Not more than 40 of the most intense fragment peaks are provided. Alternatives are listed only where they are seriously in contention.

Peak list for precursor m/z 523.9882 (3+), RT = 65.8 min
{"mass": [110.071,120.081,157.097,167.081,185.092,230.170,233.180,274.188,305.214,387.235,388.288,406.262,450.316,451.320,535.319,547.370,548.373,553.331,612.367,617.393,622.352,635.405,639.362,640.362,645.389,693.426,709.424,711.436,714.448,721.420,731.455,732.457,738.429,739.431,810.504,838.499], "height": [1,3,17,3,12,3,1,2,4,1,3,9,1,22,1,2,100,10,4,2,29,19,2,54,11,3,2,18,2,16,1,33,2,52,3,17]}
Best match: (+304.21)-TFSVVPSPK(+304.21) (0.99)
Formula: C61[13C]14H122N12[15N]4O19; Intensity explained: 92%; Cleavages seen: 8 of 8; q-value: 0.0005; Order not shown by the fragments: none
Marked peaks: 451.320 y(1) +K(+304.21); 548.373 y(2) +P; 635.405 y(3) +S; 732.457 y(4) +P; 406.262 b(1) +(+304.21)-T; 553.331 b(2) +F; 640.362 b(3) +S; 739.431 b(4) +V; 838.499 b(5) +V; 617.393 y(3)-18; 714.448 y(4)-18; 535.319 b(2)-18; 622.352 b(3)-18; 721.420 b(4)-18; 612.367 a(3); 711.436 a(4); 810.504 a(5); 157.097 int(PS-28); 167.081 int(PS-18); 185.092 int(PS); 120.081 Imm-F; 305.214 intact tag

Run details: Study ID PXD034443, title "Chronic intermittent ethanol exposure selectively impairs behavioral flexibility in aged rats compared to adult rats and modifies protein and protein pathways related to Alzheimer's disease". Biological source: Rattus norvegicus. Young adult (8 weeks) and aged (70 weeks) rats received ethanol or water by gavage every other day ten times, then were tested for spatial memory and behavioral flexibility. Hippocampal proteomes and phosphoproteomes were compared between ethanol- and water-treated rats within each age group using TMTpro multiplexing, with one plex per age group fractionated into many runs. The sample: material: hippocampus; time: aged (70 weeks old at start); tmt mix: ethanol gavage and water gavage rats; fraction: 5. The proteins had been digested by trypsin. Source instrument: Q Exactive HF.